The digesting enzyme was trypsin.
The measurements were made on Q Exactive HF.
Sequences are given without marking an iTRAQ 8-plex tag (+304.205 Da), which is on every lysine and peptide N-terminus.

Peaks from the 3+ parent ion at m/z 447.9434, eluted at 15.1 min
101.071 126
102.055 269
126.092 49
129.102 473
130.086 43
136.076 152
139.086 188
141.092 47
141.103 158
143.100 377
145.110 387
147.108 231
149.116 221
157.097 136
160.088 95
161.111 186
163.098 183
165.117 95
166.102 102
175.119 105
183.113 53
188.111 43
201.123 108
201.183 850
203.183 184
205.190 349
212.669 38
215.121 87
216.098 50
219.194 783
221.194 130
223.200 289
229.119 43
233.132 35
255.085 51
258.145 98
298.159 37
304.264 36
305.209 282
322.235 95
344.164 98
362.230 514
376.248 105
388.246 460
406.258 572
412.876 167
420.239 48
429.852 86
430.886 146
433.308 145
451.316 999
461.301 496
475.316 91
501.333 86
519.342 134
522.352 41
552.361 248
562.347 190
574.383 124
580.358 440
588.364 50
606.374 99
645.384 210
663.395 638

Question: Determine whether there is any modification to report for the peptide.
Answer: None to report.

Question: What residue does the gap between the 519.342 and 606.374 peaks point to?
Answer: The spacing of 87.032 matches serine (S), whose residue mass is 87.032.

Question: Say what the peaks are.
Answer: y1 (451.316), y2 (580.358), b1 (406.258), b2 (519.342), b3 (606.374), b4 (663.395), y1-H2O (433.308), y2-H2O (562.347), b2-H2O (501.333), b3-H2O (588.364), b4-H2O (645.384), internal ISG (258.145), Imm-E (102.055), whole tag (305.209)

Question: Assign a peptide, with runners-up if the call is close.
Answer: TISGVEK (0.99)

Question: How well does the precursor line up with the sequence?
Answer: Compared with the calculated m/z (447.9448), the error amounts to -3.1 ppm.

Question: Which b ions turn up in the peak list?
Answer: b1, b2, b3 and b4.